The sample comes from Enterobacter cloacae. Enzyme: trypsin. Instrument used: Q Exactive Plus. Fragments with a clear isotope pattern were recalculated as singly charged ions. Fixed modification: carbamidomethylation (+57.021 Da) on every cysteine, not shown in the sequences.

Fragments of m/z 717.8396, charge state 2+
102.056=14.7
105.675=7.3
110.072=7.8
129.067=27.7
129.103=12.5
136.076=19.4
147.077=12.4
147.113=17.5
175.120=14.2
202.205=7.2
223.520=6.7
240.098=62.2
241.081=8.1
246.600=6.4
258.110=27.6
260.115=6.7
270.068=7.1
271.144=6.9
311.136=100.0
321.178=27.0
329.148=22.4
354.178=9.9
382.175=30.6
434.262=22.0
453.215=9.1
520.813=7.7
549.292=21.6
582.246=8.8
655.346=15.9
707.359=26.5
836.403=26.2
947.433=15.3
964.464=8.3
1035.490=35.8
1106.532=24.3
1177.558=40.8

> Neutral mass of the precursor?
The expression (m/z − 1.00728) × 2 evaluates to 1433.665 Da.

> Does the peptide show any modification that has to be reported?
Yes. The peptide carries the following: deamidation on N10.

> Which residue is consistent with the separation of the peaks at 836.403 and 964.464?
The gap amounts to 128.061; the matching residue is glutamine (Q) at residue mass 128.059.

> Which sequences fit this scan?
  EQAAAQESAN[Deamidated]LSSK - secure, 99%

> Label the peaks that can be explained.
b(3)-H2O = 311.136 | b(2)-H2O = 240.098 | y(12) = 1177.558 | y(10) = 1035.490 | b(4)-H2O = 382.175 | b(2) = 258.110 | y(3) = 321.178 | y(7) = 707.359 | y(8) = 836.403 | y(11) = 1106.532 | b(3) = 329.148 | y(4) = 434.262 | y(5) = 549.292 | y(1) = 147.113 | y(9)-NH3 = 947.433 | a(1) = 102.056 | y(1)-H2O = 129.103 | y(7) 2+ = 354.178 | b(5)-H2O = 453.215 | b(6)-NH3 = 582.246 | y(9) = 964.464 | b(2)-NH3 = 241.081

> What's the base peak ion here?
The ion b(3)-H2O accounts for m/z 311.136: the first 3 residues (EQA), charge 1+ after loss of water.

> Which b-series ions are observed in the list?
b2 and b3.

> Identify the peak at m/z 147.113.
The signal at m/z 147.113 corresponds to y(1), namely the last residue (K), charge 1+.